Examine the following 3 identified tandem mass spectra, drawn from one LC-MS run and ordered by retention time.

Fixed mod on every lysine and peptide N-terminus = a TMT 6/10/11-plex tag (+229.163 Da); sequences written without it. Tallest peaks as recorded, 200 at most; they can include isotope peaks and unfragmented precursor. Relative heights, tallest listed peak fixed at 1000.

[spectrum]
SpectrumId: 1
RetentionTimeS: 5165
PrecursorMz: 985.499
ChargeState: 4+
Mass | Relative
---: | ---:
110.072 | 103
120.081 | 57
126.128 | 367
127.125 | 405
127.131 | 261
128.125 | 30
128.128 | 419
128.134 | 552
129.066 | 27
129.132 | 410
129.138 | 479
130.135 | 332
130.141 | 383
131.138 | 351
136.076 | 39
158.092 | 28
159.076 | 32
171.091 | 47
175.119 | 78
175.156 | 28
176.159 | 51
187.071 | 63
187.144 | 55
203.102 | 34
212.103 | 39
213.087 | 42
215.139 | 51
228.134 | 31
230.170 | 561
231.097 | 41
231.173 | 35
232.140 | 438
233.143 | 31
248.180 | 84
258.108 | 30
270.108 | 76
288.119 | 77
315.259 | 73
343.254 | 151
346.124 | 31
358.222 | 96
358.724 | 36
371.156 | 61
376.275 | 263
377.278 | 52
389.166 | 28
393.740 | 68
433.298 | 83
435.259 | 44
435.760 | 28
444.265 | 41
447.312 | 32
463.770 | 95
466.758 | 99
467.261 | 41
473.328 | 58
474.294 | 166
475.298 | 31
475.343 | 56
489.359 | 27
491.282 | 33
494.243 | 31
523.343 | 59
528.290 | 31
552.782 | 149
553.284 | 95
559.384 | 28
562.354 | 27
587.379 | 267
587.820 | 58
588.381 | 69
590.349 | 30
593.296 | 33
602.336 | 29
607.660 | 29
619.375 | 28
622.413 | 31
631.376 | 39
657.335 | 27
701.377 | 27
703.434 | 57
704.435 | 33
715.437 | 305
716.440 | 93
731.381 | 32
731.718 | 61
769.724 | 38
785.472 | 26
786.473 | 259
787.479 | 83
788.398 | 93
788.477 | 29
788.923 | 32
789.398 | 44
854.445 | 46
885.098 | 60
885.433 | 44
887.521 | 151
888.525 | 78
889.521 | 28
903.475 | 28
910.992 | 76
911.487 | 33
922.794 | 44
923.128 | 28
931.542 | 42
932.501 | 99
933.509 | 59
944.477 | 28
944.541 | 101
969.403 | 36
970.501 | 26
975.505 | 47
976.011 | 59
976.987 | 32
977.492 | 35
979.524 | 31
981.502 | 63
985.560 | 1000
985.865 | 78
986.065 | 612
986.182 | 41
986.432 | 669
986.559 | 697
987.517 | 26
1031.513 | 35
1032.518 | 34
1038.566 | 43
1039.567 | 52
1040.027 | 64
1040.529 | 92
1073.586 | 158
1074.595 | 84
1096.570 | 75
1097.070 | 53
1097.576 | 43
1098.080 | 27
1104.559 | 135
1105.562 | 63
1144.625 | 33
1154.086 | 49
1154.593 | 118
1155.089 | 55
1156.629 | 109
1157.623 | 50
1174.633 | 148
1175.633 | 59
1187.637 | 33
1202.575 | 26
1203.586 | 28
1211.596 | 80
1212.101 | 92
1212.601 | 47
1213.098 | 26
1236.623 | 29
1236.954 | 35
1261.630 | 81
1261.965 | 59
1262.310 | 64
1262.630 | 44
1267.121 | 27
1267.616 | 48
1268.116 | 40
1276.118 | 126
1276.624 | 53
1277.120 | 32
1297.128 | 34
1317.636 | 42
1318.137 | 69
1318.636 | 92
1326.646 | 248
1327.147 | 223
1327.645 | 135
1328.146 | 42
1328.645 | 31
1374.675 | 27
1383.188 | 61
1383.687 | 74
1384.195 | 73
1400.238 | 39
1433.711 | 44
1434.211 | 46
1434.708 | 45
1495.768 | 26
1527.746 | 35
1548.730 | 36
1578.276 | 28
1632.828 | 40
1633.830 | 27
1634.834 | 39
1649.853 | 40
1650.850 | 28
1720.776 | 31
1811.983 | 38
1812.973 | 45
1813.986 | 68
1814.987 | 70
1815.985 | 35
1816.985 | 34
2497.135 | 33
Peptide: IMLQATGETITEDDIEELMKDGDKNNDGR - secure, 99%
Modified residues: only the fixed ones
Elemental formula: C156[13C]12H279N40[15N]3O60S2
Observed mass: 3937.967 Da
Order taken from the database: K20-D21, G22-D23, K24-D27
Interpreted peaks: 126.128 [reporter ion], 127.125 [reporter ion], 127.131 [reporter ion], 128.125 [reporter ion], 128.128 [reporter ion], 128.134 [reporter ion], 129.132 [reporter ion], 129.138 [reporter ion], 130.135 [reporter ion], 130.141 [reporter ion], 131.138 [reporter ion], 158.092 [y1-NH3], 159.076 [int TG], 175.119 [y1], 187.071 [int GE], 187.144 [int TI-CO], 203.102 [int ET-CO], 213.087 [int ET-H2O], 215.139 [int TI], 230.170 [intact tag], 231.097 [int ET], 231.173 [intact tag M+1], 232.140 [y2], 233.143 [y2 M+1], 270.108 [int TGE-H2O], 288.119 [int TGE], 315.259 [a1], 343.254 [b1], 346.124 [int TED], 389.166 [int TGET], 466.758 [y6++], 467.261 [y6++ M+1], 474.294 [b2], 475.298 [b2 M+1], 552.782 [y8++], 553.284 [y8++ M+1], 559.384 [a3], 587.379 [b3], 588.381 [b3 M+1], 607.660 [y12+++], 701.377 [int DKNN], 715.437 [b4], 716.440 [b4 M+1], 731.381 [y15+++], 731.718 [y15+++ M+1], 769.724 [y16+++], 786.473 [b5], 787.479 [b5 M+1], 788.477 [b5 M+2], 788.923 [y10++], 854.445 [y11++], 887.521 [b6], 888.525 [b6 M+1], 889.521 [b6 M+2], 910.992 [y12++], 911.487 [y12++ M+1], 944.541 [b7], 975.505 [y13++], 976.011 [y13++ M+1], 1031.513 [y14-NH3++], 1040.027 [y14++], 1040.529 [y14++ M+1], 1073.586 [b8], 1074.595 [b8 M+1], 1096.570 [y15++], 1097.070 [y15++ M+1], 1097.576 [y15++ M+2], 1098.080 [y15++ M+3], 1104.559 [y8], 1105.562 [y8 M+1], 1154.086 [y16++], 1154.593 [y16++ M+1], 1155.089 [y16++ M+2], 1156.629 [b9-H2O], 1157.623 [b9-H2O M+1], 1174.633 [b9], 1175.633 [b9 M+1], 1211.596 [y17++], 1212.101 [y17++ M+1], 1212.601 [y17++ M+2], 1213.098 [y17++ M+3], 1236.623 [b27+++], 1236.954 [b27+++ M+1], 1267.121 [y18-H2O++], 1267.616 [y18-NH3++], 1268.116 [y18-NH3++ M+1], 1276.118 [y18++], 1276.624 [y18++ M+1], 1277.120 [y18++ M+2], 1317.636 [y19-H2O++], 1318.137 [y19-H2O++ M+1], 1318.636 [y19-H2O++ M+2], 1326.646 [y19++], 1327.147 [y19++ M+1], 1327.645 [y19++ M+2], 1328.146 [y19++ M+3], 1374.675 [y20-NH3++], 1383.188 [y20++], 1383.687 [y20++ M+1], 1384.195 [y20++ M+2], 1433.711 [y21++], 1434.211 [y21++ M+1], 1434.708 [y21++ M+2], 1632.828 [b13], 1633.830 [b13 M+1], 1634.834 [b13 M+2]
Further peaks fit a co-eluting peptide: GGFVLLDGETFEVK, 2+, precursor 985.06. Ions: 376.275 [y1], 475.343 [y2], 491.282 [b3], 590.349 [b4], 703.434 [b5], 931.542 [b7], 1038.566 [y7]

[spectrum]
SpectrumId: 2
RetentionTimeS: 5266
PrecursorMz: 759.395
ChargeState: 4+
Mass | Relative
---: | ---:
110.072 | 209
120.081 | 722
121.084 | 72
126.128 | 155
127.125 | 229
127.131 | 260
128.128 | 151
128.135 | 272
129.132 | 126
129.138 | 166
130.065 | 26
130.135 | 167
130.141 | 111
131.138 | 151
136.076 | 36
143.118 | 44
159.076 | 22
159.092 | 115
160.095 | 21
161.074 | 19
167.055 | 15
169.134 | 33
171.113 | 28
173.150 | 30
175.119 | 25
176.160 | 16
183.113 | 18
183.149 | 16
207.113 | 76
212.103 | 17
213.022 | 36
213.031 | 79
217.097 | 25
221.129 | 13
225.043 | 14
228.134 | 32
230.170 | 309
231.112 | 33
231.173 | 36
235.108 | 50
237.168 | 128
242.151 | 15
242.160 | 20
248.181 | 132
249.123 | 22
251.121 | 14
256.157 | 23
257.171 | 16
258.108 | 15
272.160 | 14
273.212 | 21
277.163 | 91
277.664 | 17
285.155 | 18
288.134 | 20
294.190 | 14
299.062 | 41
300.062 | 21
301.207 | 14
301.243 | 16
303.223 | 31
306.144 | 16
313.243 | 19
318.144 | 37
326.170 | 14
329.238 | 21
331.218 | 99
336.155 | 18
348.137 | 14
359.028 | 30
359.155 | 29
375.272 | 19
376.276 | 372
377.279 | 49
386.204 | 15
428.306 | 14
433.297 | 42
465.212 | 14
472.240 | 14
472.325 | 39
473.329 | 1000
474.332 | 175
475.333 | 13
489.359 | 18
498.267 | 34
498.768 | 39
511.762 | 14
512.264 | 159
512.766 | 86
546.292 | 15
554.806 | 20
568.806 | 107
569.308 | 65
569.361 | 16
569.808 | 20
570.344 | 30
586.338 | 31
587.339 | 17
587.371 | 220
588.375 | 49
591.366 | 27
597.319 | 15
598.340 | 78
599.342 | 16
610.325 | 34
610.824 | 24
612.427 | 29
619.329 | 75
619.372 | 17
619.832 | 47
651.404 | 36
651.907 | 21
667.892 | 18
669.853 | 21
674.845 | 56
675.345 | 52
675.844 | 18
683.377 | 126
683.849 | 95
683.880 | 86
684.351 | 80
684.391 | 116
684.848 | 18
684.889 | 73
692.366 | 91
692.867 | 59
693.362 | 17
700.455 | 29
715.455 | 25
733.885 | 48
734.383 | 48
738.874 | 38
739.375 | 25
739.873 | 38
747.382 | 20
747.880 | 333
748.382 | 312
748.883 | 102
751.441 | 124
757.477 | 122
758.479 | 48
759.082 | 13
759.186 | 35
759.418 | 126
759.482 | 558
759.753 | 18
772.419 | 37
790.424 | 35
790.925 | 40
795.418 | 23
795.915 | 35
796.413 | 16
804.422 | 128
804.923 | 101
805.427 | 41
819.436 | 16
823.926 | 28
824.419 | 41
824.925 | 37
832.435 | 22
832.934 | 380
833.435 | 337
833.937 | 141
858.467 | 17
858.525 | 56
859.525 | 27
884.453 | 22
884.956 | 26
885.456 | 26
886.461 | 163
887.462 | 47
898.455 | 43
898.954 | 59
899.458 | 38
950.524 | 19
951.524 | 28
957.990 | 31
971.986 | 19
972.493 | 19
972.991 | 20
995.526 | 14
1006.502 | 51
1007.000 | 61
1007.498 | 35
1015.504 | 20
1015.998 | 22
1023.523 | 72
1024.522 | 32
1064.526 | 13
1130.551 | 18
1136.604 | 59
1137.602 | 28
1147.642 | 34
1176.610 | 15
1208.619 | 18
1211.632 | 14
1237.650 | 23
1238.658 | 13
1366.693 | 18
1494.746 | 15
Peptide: TPGTWNHITEQIGMFSFTGLNPK - secure, 99%
Modified residues: only the fixed ones
Elemental formula: C133[13C]8H214N32[15N]2O38S
Observed mass: 3033.551 Da
Order taken from the database: P2-T4
Interpreted peaks: 110.072 [imm H], 120.081 [imm F], 121.084 [imm F M+1], 126.128 [reporter ion], 127.125 [reporter ion], 127.131 [reporter ion], 128.128 [reporter ion], 128.135 [reporter ion], 129.132 [reporter ion], 129.138 [reporter ion], 130.135 [reporter ion], 130.141 [reporter ion], 131.138 [reporter ion], 143.118 [int IG-CO], 159.076 [int GT], 159.092 [imm W], 160.095 [imm W M+1], 171.113 [int IG], 207.113 [int FS-CO], 212.103 [int NP], 217.097 [int FS-H2O], 221.129 [int FT-CO], 228.134 [int LN], 230.170 [intact tag], 231.112 [int FT-H2O], 231.173 [intact tag M+1], 235.108 [int FS], 237.168 [y2++], 242.151 [int QI], 249.123 [int FT], 258.108 [int EQ], 272.160 [int TGL], 285.155 [int GLN], 288.134 [int TW], 294.190 [y3++], 303.223 [a1], 306.144 [int FTG], 318.144 [int SFT-H2O], 331.218 [b1], 336.155 [int SFT], 359.155 [int TEQ], 376.276 [y1], 377.279 [y1 M+1], 386.204 [int TGLN], 472.240 [int ITEQ], 473.329 [y2], 474.332 [y2 M+1], 475.333 [y2 M+2], 512.264 [b7++], 512.766 [b7++ M+1], 568.806 [b8++], 569.308 [b8++ M+1], 569.361 [y3-H2O], 569.808 [b8++ M+2], 570.344 [y3-NH3], 586.338 [b4], 587.339 [b4 M+1], 587.371 [y3], 588.375 [y3 M+1], 610.325 [b9-H2O++], 610.824 [b9-H2O++ M+1], 619.329 [b9++], 619.832 [b9++ M+1], 674.845 [b10-H2O++], 675.345 [b10-H2O++ M+1], 675.844 [b10-H2O++ M+2], 683.849 [b10++], 684.351 [b10++ M+1], 684.848 [b10++ M+2], 700.455 [y4], 738.874 [b11-H2O++], 739.375 [b11-H2O++ M+1], 739.873 [b11-H2O++ M+2], 747.880 [b11++], 748.382 [b11++ M+1], 748.883 [b11++ M+2], 757.477 [y5], 758.479 [y5 M+1], 772.419 [b5], 795.418 [b12-H2O++], 795.915 [b12-NH3++], 796.413 [b12-NH3++ M+1], 804.422 [b12++], 804.923 [b12++ M+1], 805.427 [b12++ M+2], 823.926 [b13-H2O++], 824.419 [b13-NH3++], 824.925 [b13-NH3++ M+1], 832.934 [b13++], 833.435 [b13++ M+1], 833.937 [b13++ M+2], 858.467 [a6], 858.525 [y6], 859.525 [y6 M+1], 886.461 [b6], 887.462 [b6 M+1], 898.455 [b14++], 898.954 [b14++ M+1], 899.458 [b14++ M+2], 971.986 [b15++], 972.493 [b15++ M+1], 972.991 [b15++ M+2], 995.526 [a7], 1015.504 [b16++], 1015.998 [b16++ M+1], 1023.523 [b7], 1024.522 [b7 M+1], 1130.551 [b18-H2O++], 1136.604 [b8], 1137.602 [b8 M+1], 1237.650 [b9], 1238.658 [b9 M+1], 1366.693 [b10], 1494.746 [b11]

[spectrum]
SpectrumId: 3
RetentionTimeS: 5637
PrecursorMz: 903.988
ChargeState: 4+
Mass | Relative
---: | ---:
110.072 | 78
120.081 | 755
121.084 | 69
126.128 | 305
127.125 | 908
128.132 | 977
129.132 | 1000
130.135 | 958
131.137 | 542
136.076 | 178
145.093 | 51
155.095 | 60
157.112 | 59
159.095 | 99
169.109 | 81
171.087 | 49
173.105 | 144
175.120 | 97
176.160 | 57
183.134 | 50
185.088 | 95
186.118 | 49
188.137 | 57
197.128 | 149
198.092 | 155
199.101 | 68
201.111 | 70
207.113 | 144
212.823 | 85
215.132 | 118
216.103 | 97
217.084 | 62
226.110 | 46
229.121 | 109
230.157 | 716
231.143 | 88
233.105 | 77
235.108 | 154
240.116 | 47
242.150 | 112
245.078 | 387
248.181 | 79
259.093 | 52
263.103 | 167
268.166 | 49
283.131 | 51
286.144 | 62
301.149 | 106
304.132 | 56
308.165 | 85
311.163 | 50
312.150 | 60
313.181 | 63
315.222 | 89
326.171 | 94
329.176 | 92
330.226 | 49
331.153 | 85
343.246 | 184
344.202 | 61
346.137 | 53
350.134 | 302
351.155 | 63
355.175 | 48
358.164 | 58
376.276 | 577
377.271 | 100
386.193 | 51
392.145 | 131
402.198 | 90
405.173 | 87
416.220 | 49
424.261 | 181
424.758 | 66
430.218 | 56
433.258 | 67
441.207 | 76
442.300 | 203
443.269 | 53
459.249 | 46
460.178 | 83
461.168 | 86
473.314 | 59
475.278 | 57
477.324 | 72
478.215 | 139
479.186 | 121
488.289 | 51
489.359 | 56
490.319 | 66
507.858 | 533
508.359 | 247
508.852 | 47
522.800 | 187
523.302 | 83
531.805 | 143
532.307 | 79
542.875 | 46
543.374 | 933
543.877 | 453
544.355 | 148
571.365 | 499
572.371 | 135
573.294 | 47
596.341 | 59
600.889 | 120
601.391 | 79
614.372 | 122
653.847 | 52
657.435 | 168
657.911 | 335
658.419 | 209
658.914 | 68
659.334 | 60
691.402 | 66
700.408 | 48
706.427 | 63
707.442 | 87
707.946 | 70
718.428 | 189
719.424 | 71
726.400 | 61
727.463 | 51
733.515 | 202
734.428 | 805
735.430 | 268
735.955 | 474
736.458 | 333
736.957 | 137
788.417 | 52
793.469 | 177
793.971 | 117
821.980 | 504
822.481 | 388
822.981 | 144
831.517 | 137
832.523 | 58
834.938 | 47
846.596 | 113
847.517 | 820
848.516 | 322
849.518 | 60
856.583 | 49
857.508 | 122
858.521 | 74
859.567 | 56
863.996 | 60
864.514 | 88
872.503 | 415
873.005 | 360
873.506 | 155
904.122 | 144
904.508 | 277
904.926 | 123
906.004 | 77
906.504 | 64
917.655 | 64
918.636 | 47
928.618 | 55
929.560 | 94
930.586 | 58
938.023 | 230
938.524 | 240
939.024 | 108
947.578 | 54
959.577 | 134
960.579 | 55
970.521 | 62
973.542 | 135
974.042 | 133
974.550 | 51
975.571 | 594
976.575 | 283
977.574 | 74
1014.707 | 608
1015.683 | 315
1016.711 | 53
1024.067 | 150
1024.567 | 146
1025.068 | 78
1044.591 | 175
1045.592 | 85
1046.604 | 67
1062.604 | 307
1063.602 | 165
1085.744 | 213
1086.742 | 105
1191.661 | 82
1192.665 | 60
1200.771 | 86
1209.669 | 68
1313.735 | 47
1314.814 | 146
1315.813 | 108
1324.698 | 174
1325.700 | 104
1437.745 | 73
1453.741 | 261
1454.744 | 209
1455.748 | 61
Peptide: IVEYLQSFDEITAMTGDGVNDAPALKK - secure, 99%
Modified residues: only the fixed ones
Elemental formula: C153[13C]12H265N34[15N]3O50S
Observed mass: 3611.923 Da
Order taken from the database: I1-E3, A24-K26
Interpreted peaks: 120.081 [imm F], 121.084 [imm F M+1], 126.128 [reporter ion], 127.125 [reporter ion], 128.132 [reporter ion], 129.132 [reporter ion], 130.135 [reporter ion], 131.137 [reporter ion], 136.076 [imm Y], 207.113 [int SF-CO], 217.084 [int DE-CO], 229.121 [int VE], 235.108 [int SF], 242.150 [int LQ], 245.078 [int DE], 263.103 [int FD], 304.132 [int TAM], 350.134 [int SFD], 358.164 [int DEI], 376.276 [y1], 392.145 [int FDE], 507.858 [y5++], 508.359 [y5++ M+1], 508.852 [y5++ M+2], 543.374 [y6++], 543.877 [y6++ M+1], 571.365 [b3], 572.371 [b3 M+1], 600.889 [y7++], 601.391 [y7++ M+1], 657.911 [y8++], 658.419 [y8++ M+1], 658.914 [y8++ M+2], 706.427 [a4], 707.442 [y9++], 707.946 [y9++ M+1], 734.428 [b4], 735.430 [b4 M+1], 735.955 [y10++], 736.458 [y10++ M+1], 736.957 [y10++ M+2], 793.469 [y11++], 793.971 [y11++ M+1], 821.980 [y12++], 822.481 [y12++ M+1], 822.981 [y12++ M+2], 847.517 [b5], 848.516 [b5 M+1], 849.518 [b5 M+2], 863.996 [y13-NH3++], 872.503 [y13++], 873.005 [y13++ M+1], 873.506 [y13++ M+2], 917.655 [y4], 938.023 [y14++], 938.524 [y14++ M+1], 939.024 [y14++ M+2], 947.578 [a6], 973.542 [y15++], 974.042 [y15++ M+1], 974.550 [y15++ M+2], 975.571 [b6], 976.575 [b6 M+1], 977.574 [b6 M+2], 1014.707 [y5], 1024.067 [y16++], 1024.567 [y16++ M+1], 1025.068 [y16++ M+2], 1044.591 [b7-H2O], 1045.592 [b7-H2O M+1], 1046.604 [b7-H2O M+2], 1062.604 [b7], 1063.602 [b7 M+1], 1085.744 [y6], 1086.742 [y6 M+1], 1191.661 [b8-H2O], 1192.665 [b8-H2O M+1], 1200.771 [y7], 1209.669 [b8], 1314.814 [y8], 1315.813 [y8 M+1], 1324.698 [b9], 1325.700 [b9 M+1], 1453.741 [b10], 1454.744 [b10 M+1], 1455.748 [b10 M+2]

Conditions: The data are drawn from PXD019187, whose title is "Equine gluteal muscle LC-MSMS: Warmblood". The sample was obtained from Equus caballus. Experimental condition: strain: Warmblood; material: gluteus medius muscle; mixed groups: myofibrillar myopathy and control horses in one TMT10 set; extract: RIPA buffer protein extract, tryptic peptides. Digestion of the proteins employed trypsin. Instrument: Q Exactive HF.